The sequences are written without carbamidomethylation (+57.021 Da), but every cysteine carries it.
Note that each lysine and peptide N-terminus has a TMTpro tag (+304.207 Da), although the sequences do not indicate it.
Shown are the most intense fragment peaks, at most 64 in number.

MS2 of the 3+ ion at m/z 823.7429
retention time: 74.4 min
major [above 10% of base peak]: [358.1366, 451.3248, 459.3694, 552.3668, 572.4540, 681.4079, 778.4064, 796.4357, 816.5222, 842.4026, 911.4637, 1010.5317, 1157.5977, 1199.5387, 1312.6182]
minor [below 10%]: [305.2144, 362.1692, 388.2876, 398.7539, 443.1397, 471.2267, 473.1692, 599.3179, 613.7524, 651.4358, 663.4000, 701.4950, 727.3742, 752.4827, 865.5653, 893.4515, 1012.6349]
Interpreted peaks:
552.3668: y2
681.4079: y3
796.4357: y4
911.4637: y5
1010.5317: y6
1157.5977: y7
599.3179: b2
727.3742: b3
842.4026: b4
1199.5387: b7
1312.6182: b8
663.4000: y3-H2O
893.4515: y5-H2O
778.4064: b4-CH4SO
362.1692: internal-FVD
471.2267: internal-PMEI
473.1692: internal-DPME
305.2144: whole tag
Interpretation: FM(ox)QDPMEIFVDDETK [almost certain]
Chemical formula: C97[13C]14H171N19[15N]4O35S2
Error: -1.3 ppm
Backbone bonds with an ion: 10 of 14
Protein's organism: Homo sapiens
Precursor neutral mass: 2468.207 Da
Stretches of unproven order: F1-M2, P5-E7, T14-K15

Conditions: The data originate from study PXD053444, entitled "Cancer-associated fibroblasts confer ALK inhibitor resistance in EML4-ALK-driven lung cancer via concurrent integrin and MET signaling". This one is from Homo sapiens. Conditions of this sample: run type: fraction series; extract: whole proteome (no phospho-enrichment); tmt channels: vehicle (DMSO) or ALK inhibitor (AL1), monoculture or coculture with fibroblasts, 4 replicates each; fraction: 11. Protein digestion was performed with trypsin. Instrument = Q Exactive.